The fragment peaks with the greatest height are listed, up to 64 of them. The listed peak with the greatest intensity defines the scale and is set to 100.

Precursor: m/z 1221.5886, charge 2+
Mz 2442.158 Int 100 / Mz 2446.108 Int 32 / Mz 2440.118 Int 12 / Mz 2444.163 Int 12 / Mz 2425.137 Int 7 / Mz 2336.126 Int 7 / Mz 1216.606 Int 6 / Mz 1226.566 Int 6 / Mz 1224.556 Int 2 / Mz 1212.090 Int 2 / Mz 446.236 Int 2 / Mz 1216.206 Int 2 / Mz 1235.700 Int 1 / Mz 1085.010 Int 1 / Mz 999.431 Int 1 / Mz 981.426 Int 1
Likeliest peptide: FSDASYQSINIPVTQN(deam)MVPSSR
Chance of being right: 0.40
Competing matches: FSDASYQSINIPVTQ(deam)NMVPSSR [0.10]
Observed mass: 2441.163 Da
Peak assignments, taking the likeliest candidate:
Mz 2442.158 Int 100 "precursor" / Mz 2446.108 Int 32 "none" / Mz 2440.118 Int 12 "none" / Mz 2444.163 Int 12 "none" / Mz 2425.137 Int 7 "none" / Mz 2336.126 Int 7 "none" / Mz 1216.606 Int 6 "y11" / Mz 1226.566 Int 6 "b11" / Mz 1224.556 Int 2 "none" / Mz 1212.090 Int 2 "none" / Mz 446.236 Int 2 "y4" / Mz 1216.206 Int 2 "none" / Mz 1235.700 Int 1 "none" / Mz 1085.010 Int 1 "none" / Mz 999.431 Int 1 "b9" / Mz 981.426 Int 1 "b9-H2O"

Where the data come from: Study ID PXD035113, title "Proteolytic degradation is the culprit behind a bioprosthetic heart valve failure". The sample was taken from Homo sapiens. The study asks which factors drive structural valve deterioration of bioprosthetic heart valves fixed with ethylene glycol diglycidyl ether (EGDE) instead of glutaraldehyde. Proteomes of EGDE-treated bioprosthetic valves explanted because of structural valve deterioration were compared with native aortic valves excised for calcific aortic valve disease. Leaflet tissue homogenised in T-PER with protease inhibitors, acetone precipitation, urea, DTT/iodoacetamide, trypsin digestion, C18 ZipTip desalting; nanoUHPLC C18 (Bruker Fifteen column), timsTOF Pro DDA-PASEF, positive mode. enzyme=trypsin.